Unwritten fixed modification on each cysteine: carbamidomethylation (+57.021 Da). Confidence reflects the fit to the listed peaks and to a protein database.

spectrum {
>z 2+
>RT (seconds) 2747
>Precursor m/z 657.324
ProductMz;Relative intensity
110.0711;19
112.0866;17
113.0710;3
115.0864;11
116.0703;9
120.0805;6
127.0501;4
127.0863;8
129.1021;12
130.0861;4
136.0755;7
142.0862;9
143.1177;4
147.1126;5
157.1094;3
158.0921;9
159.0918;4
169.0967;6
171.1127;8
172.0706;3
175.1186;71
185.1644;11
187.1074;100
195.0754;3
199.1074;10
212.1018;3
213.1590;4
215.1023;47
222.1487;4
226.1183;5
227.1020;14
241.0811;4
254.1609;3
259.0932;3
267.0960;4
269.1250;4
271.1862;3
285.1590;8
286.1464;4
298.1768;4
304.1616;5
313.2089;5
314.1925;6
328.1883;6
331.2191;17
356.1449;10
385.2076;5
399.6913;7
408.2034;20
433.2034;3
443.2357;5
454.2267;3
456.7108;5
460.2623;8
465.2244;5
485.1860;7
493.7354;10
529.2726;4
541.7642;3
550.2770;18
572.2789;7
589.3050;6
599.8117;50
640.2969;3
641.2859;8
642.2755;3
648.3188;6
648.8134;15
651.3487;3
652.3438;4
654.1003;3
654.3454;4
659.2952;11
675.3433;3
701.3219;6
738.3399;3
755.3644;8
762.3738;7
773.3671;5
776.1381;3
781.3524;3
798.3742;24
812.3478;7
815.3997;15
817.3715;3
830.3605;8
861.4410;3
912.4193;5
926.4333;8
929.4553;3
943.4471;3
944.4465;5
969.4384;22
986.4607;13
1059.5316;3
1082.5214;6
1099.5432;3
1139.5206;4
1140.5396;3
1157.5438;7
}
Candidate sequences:
#1 DVIGNPEEERR, 99%
Mods: none; Elemental formula: C53H88N18O21; Calculated mass: 1312.6371 Da; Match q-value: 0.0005; Neutral mass: 1312.633 Da; Order not shown by the fragments: P6-E7
Matched peaks: 187.1074 (a2); 175.1186 (y1); 599.8117 (y10++); 215.1023 (b2); 798.3742 (y6-NH3); 969.4384 (y8-NH3); 408.2034 (y6++); 550.2770 (y9++); 331.2191 (y2); 112.0866 (imm R-NH3); 815.3997 (y6); 648.8134 (parent-NH3++); 227.1020 (int PE); 986.4607 (y8); 185.1644 (int VI-CO); 199.1074 (int PE-CO); 356.1449 (int PEE); 493.7354 (y8++); 158.0921 (y1-NH3); 460.2623 (y3); 641.2859 (int PEEER); 171.1127 (int IG); 399.6913 (y6-NH3++); 572.2789 (y4-NH3); 485.1860 (int PEEE); 1082.5214 (y9-NH3); 589.3050 (y4); 328.1883 (b3); 648.3188 (parent-H2O++); 314.1925 (y2-NH3); 701.3219 (y5-NH3); 443.2357 (y3-NH3); 385.2076 (b4); 465.2244 (y7++); 912.4193 (y7-NH3); 313.2089 (y2-H2O); 456.7108 (y7-NH3++); 213.1590 (int VI); 241.0811 (int EE-H2O); 1139.5206 (b10); 269.1250 (int GNP); 143.1177 (int IG-CO); 1099.5432 (y9); 157.1094 (y1-H2O); 172.0706 (int GN); 212.1018 (int NP); 541.7642 (y9-NH3++); 259.0932 (int EE)

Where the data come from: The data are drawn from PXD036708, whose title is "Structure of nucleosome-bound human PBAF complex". The sample was sourced from Homo sapiens. Conditions of this sample: strain: Expi293F; material: purified recombinant PBAF complex bound to acetylated nucleosome; treatment: DSS cross-linking with ADP-BeF3. Proteolytic enzyme: trypsin. Setup: Q Exactive, HCD.